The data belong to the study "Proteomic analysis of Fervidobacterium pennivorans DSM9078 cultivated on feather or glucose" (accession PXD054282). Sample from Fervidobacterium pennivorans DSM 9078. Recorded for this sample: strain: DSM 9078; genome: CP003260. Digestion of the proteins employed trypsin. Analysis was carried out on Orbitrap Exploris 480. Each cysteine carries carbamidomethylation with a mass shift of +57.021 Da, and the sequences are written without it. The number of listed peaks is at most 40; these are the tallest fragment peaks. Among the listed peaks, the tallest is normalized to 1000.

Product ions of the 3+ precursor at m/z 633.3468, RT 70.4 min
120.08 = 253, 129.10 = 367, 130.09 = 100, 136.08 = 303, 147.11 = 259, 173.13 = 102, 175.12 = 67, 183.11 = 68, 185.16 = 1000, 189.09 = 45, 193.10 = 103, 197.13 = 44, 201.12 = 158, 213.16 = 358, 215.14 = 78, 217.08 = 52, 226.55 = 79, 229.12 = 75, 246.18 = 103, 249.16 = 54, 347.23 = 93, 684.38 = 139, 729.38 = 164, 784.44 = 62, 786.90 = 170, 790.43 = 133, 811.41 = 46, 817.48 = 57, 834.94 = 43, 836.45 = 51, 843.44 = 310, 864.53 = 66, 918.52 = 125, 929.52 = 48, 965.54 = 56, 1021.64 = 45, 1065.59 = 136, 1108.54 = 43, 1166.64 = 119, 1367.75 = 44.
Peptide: LVLDSGFTFKTENVTVK
Match confidence: 0.99
Could also be: none found
Calculated monoisotopic mass: 1897.0197 Da | Precursor mass error: -0.6 ppm | Share of listed intensity explained: 74% | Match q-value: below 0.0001 | Source protein: Uncharacterized protein (Ferpe_1694, H9UE09) | Residues: 90-106 | Taxon: Fervidobacterium pennivorans
Peak assignments:
  120.08 imm F
  129.10 y_1-18
  130.09 y_1-17
  147.11 y_1
  173.13 VT-28 internal
  183.11 VT-18 internal
  185.16 a_2
  201.12 VT internal
  213.16 b_2
  215.14 y_4-17^2
  229.12 LD internal
  246.18 y_2
  347.23 y_3
  729.38 y_13^2
  786.90 y_14^2
  790.43 y_7
  843.44 y_15^2
  918.52 y_8
  1065.59 y_9
  1166.64 y_10